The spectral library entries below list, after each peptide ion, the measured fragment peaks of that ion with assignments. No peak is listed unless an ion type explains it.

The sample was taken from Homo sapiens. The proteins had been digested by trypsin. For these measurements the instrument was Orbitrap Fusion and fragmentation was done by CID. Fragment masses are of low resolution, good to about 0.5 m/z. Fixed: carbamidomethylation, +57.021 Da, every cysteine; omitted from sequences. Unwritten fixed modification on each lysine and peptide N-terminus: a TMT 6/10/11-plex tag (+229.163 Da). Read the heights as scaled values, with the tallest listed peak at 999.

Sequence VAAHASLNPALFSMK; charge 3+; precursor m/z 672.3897
637.96/999 <b11^2>
497.44/805 <b8^2>
741.46/583 <y4>
581.53/481 <b10^2>
711.53/478 <b12^2>
594.38/456 <y3>
376.22/289 <y1>
1022.62/258 <y7>
507.40/247 <y2>
511.90/237 <y7^2>
755.22/230 <b13^2>
854.49/224 <y5>
746.09/204 <b13-H2O^2>
742.42/188 <y4 iso1>
993.59/180 <b8>
811.59/113 <b14-H2O^2>
431.42/109 <b7-H2O^2>
545.91/96 <b9^2>
595.33/91 <y3 iso1>
383.77/85 <b6^2>
629.11/81 <b11-H2O^2>
440.28/67 <b7^2>
994.52/58 <b8 iso1>
304.66/57 <b4^2>
Assignment confidence: 99%

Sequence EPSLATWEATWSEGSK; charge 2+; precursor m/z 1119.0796
1879.00/999 <y15>
1094.69/906 <y8>
736.44/859 <y5>
1409.70/722 <y10>
1223.58/717 <y9>
922.57/695 <y6>
828.64/667 <b6>
1023.51/651 <y7>
1581.79/623 <y12>
727.41/597 <b5>
359.22/593 <b1>
1510.82/571 <y11>
656.34/552 <b4>
1110.23/552 <precursor-H2O^2>
1143.62/478 <b8>
520.31/477 <y3>
1214.63/367 <b9>
1879.91/320 <y15 iso1>
1717.77/313 <b13>
1315.79/293 <b10>
940.24/286 <y15^2>
1483.73/269 <b11-H2O>
1014.54/240 <b7>
1410.89/232 <y10 iso1>
628.37/217 <a4>
1316.89/212 <b10 iso1>
1582.76/200 <y12 iso1>
1391.63/197 <y10-H2O>
1205.64/189 <y9-H2O>
463.33/188 <y2>
Assignment confidence: 99%

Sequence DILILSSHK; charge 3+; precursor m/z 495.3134
489.51/999 <precursor-H2O^3>
376.27/762 <y1>
684.45/740 <b4>
513.31/476 <y2>
257.21/458 <y2^2>
571.39/390 <b3>
687.42/324 <y4>
344.36/302 <y4^2>
797.52/265 <b5>
685.45/260 <b4 iso1>
400.85/259 <y5^2>
300.74/242 <y3^2>
600.42/200 <y3>
514.32/143 <y2 iso1>
554.93/130 <b8^2>
545.95/124 <b8-H2O^2>
572.38/124 <b3 iso1>
798.61/121 <b5 iso1>
433.93/115 <b6-H2O^2>
884.58/108 <b6>
377.25/106 <y1 iso1>
953.59/91 <b7-H2O>
688.37/82 <y4 iso1>
399.23/73 <b5^2>
458.29/71 <b2>
442.98/67 <b6^2>
477.34/64 <b7-H2O^2>
800.56/63 <y5>
971.64/60 <b7>
601.40/51 <y3 iso1>
885.58/46 <b6 iso1>
582.44/41 <y3-H2O>
866.55/38 <b6-H2O>
457.53/36 <y6^2>
954.70/36 <b7-H2O iso1>
Assignment confidence: 99%

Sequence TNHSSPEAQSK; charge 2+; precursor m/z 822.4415
813.65/999 <precursor-H2O^2>
888.50/555 <y6>
975.48/280 <y7>
982.45/261 <b7>
756.41/238 <b5>
554.26/224 <a3>
662.30/215 <y4>
1062.53/207 <y8>
1313.56/194 <y10>
582.35/169 <b3>
1199.72/152 <y9>
738.33/150 <b5-H2O>
791.32/141 <y5>
463.26/131 <y2>
669.42/116 <b4>
739.50/91 <b5-H2O iso1>
889.44/89 <y6 iso1>
641.39/82 <a4>
331.19/81 <b1>
1063.57/62 <y8 iso1>
670.25/59 <b4 iso1>
417.20/57 <a2>
954.59/57 <a7>
Assignment confidence: 99%

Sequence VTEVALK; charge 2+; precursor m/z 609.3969
889.59/999 <y6>
376.25/678 <y1>
559.38/617 <b3>
600.39/602 <precursor-H2O^2>
329.24/512 <b1>
658.43/494 <b4>
659.50/468 <y4>
729.48/426 <b5>
301.27/328 <a1>
890.53/308 <y6 iso1>
489.35/306 <y2>
842.55/228 <b6>
660.46/187 <y4 iso1>
788.53/170 <y5>
730.48/158 <b5 iso1>
430.25/146 <b2>
843.51/119 <b6 iso1>
377.19/97 <y1 iso1>
541.42/92 <b3-H2O>
789.57/61 <y5 iso1>
Assignment confidence: 99%